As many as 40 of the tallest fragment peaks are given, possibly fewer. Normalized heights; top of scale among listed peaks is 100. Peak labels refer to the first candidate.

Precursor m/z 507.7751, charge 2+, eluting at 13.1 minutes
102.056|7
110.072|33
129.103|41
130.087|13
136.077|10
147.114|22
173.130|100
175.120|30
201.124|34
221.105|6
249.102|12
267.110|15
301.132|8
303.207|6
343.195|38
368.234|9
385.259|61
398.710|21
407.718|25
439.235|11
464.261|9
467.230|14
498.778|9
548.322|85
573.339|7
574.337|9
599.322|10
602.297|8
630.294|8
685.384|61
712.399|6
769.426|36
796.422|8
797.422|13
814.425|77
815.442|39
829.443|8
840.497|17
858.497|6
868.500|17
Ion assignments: 175.120 y1 +R, 385.259 y3 +PI, 548.322 y4 +Y, 685.384 y5 +H, 343.195 y5++, 814.425 y6 +E, 407.718 y6++, 464.261 y7++ +I, 201.124 b2 +SI, 467.230 b4 +EH, 630.294 b5 +Y, 368.234 y3-NH3, 796.422 y6-H2O, 398.710 y6-H2O++, 173.130 a2, 439.235 a4, 602.297 a5, 498.778 p-H2O++, 249.102 internal-EH-H2O, 267.110 internal-EH, 301.132 internal-HY, 102.056 Imm-E, 110.072 Imm-H, 136.077 Imm-Y
Proposed sequence: SIEHYPIR (99%)
Neutral mass: 1013.536 Da; Cleavage: one end was not made by the enzyme; Residues the ladder does not order: P6-I7

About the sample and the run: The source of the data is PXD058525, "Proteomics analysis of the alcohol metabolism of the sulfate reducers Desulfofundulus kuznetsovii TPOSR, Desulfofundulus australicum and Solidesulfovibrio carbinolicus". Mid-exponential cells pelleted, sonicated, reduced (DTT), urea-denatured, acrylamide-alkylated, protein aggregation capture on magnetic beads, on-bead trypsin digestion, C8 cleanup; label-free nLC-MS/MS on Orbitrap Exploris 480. Sample details: material: cells; genotype: wild type; treatment: electron donor: ethanol; dose: 20 mM; medium: sulfate basal medium with cobalt and vitamin B12; time: mid-exponential phase. Digested with trypsin. Instrument used: Orbitrap Exploris 480. Fragmentation used: HCD.